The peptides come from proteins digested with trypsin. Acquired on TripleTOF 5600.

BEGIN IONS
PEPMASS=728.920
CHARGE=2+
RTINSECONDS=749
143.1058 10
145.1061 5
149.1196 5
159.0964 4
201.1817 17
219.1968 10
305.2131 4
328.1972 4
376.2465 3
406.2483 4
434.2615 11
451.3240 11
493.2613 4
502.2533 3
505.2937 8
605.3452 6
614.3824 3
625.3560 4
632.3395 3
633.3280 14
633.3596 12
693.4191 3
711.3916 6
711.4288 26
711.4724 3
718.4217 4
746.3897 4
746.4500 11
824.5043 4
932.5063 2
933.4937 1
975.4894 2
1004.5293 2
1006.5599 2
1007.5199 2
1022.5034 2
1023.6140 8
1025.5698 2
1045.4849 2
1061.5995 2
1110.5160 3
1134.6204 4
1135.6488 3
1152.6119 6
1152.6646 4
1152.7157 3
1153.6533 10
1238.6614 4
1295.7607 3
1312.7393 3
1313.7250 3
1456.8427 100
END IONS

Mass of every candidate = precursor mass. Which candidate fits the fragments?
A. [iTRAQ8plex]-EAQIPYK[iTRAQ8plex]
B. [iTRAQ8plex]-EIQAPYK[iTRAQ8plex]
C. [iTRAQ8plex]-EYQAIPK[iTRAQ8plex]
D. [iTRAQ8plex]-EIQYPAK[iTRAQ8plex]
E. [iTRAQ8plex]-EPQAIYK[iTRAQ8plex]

A, namely [iTRAQ8plex]-EAQIPYK[iTRAQ8plex].

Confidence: 98%
Labelled peaks:
451.3240	y1+ +K[iTRAQ8plex]
614.3824	y2+ +Y
711.4288	y3+ +P
824.5043	y4+ +I
1023.6140	y6+ +AQ
434.2615	b1+ +[iTRAQ8plex]-E
505.2937	b2+ +A
633.3596	b3+ +Q
1006.5599	b6+ +IPY
605.3452	a3+
305.2131	intact tag